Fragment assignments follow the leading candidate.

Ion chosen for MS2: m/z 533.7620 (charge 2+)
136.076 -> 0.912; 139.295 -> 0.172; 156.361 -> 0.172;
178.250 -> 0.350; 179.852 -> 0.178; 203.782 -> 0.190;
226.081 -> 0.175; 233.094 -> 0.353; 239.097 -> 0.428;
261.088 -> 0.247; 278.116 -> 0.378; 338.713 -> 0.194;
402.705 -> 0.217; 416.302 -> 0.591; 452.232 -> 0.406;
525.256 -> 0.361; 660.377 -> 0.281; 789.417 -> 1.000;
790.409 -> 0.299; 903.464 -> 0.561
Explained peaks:
416.30 y3
660.38 y5
789.42 y6
903.46 y7
452.23 y7++
278.12 b2
261.09 b2-NH3
525.26 parent-NH3++
136.08 immonium Y
Ranking:
  YNEEDIRK - 99%
Modified residues: none
Formula: C45H71N13O17
Calculated mass: 1065.5091 Da
Backbone bonds with an ion: 4 of 7
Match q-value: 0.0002
From protein: RuvB-like 1 (ruvb-1, O17607)
Position in protein: 384-391
Species: Caenorhabditis elegans
Order taken from the database: E4-D5, I6-K8

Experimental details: Source organism: Caenorhabditis elegans. Digestion enzyme: trypsin. Instrument: Orbitrap Fusion Lumos (fragmentation by HCD).